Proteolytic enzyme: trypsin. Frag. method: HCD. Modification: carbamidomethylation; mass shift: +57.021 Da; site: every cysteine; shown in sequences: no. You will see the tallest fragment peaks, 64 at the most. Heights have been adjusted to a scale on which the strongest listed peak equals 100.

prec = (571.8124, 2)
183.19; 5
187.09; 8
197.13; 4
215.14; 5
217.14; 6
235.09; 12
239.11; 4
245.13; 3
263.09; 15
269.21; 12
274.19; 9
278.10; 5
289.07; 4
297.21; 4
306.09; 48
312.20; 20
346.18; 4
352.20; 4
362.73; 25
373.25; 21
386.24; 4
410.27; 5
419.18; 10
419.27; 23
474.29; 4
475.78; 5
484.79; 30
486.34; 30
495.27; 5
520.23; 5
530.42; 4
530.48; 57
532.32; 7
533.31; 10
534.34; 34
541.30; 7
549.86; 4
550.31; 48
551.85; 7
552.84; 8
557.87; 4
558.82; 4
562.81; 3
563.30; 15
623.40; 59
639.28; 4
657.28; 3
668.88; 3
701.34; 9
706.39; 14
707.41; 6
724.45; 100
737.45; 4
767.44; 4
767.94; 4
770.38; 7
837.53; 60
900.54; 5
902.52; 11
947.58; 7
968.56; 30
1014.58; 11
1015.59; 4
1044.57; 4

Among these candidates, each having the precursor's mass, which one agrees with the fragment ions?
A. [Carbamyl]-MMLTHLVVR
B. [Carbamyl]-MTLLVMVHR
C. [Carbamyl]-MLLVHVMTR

Selected: A, [Carbamyl]-MMLTHLVVR.

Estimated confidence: 99%
Annotated peaks: internal LT-H2O = 197.13; internal LT = 215.14; internal ML-CO = 217.14; internal TH = 239.11; internal ML = 245.13; y2 = 274.19; a2 = 278.10; b2 = 306.09; y5^2+ = 312.20; internal MLT = 346.18; internal LTH = 352.20; y6^2+ = 362.73; y3 = 373.25; y7-H2O^2+ = 410.27; b3 = 419.18; y7^2+ = 419.27; y8-H2O^2+ = 475.78; y8^2+ = 484.79; y4 = 486.34; b4 = 520.23; precursor-H2O^2+ = 562.81; precursor-NH3^2+ = 563.30; y5 = 623.40; b5-H2O = 639.28; b5 = 657.28; y6 = 724.45; y7 = 837.53; y8 = 968.56